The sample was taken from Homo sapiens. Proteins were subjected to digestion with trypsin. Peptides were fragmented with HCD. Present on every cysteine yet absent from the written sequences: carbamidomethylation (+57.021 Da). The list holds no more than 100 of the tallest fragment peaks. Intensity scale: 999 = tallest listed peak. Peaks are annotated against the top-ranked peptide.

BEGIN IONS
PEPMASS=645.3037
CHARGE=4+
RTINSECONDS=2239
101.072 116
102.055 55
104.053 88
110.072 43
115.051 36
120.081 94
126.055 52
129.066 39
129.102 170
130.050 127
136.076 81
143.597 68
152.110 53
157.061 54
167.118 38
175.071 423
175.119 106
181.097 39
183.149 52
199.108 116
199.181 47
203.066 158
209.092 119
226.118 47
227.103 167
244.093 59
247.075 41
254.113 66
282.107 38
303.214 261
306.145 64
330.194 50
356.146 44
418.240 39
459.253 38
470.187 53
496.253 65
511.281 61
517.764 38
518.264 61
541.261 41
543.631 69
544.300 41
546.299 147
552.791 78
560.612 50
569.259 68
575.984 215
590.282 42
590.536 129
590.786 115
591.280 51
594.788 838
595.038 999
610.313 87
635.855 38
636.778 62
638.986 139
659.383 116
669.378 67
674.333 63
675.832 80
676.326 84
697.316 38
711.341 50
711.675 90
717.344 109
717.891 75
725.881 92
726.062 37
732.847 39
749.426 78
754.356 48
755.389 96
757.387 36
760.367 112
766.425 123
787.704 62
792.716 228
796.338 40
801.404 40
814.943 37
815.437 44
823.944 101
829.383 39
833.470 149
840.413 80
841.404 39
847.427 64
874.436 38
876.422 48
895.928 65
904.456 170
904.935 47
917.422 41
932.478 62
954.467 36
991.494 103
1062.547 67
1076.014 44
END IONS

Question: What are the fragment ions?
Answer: 175.119 -> y1, 303.214 -> y2, 152.110 -> y2++, 418.240 -> y3, 546.299 -> y4, 659.383 -> y5, 330.194 -> y5++, 904.456 -> y8, 991.494 -> y9, 496.253 -> y9++, 552.791 -> y10++, 610.313 -> y11++, 675.832 -> y12++, 840.413 -> y15++, 560.612 -> y15+++, 674.333 -> y18+++, 717.344 -> y19+++, 760.367 -> y20+++, 792.716 -> y21+++, 594.788 -> y21++++, 203.066 -> b2, 143.597 -> y2-NH3++, 895.928 -> y16-NH3++, 282.107 -> b3-H2O, 175.071 -> a2, 356.146 -> PEE internal, 470.187 -> PEEN internal, 569.259 -> PEENV internal, 697.316 -> PEENVQ internal, 101.072 -> imm. Q, 102.055 -> imm. E, 104.053 -> imm. M, 595.038 -> y21++++ 13C

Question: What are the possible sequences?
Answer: DSPEENVQSNKMDLSGGMLQDKR - 99%